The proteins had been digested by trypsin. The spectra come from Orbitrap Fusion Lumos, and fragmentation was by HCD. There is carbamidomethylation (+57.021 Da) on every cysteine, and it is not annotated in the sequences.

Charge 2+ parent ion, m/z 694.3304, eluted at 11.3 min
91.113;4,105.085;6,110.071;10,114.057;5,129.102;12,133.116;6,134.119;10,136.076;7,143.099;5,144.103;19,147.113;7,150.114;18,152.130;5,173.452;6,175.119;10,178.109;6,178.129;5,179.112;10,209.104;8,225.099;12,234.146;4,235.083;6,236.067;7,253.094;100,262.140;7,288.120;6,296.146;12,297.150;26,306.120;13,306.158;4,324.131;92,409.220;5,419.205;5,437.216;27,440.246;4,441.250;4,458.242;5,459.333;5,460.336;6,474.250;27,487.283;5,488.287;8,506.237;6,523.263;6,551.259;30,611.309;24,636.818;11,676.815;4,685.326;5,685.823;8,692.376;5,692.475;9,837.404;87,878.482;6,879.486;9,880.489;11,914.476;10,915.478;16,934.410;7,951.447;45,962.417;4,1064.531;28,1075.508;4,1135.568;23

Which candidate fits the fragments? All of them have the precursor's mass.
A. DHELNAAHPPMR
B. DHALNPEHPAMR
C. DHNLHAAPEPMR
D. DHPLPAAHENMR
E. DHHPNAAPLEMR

Best fit: B
How many b and y ions match? 5 for A, 15 for B, 5 for C, 5 for D and 5 for E.

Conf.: near certain, 99%
Assignments: H immonium (110.071); y1 (175.119); internal-HA (209.104); a2 (225.099); b2-H2O (235.083); b2 (253.094); b3-H2O (306.120); y2 (306.158); b3 (324.131); a4 (409.220); y7^2 (419.205); b4 (437.216); y4 (474.250); b9^2 (506.237); a5 (523.263); b5 (551.259); y5 (611.309); y11^2 (636.818); parent-H2O^2 (685.326); parent-NH3^2 (685.823); y7 (837.404); y8 (951.447); y9 (1064.531); y10 (1135.568)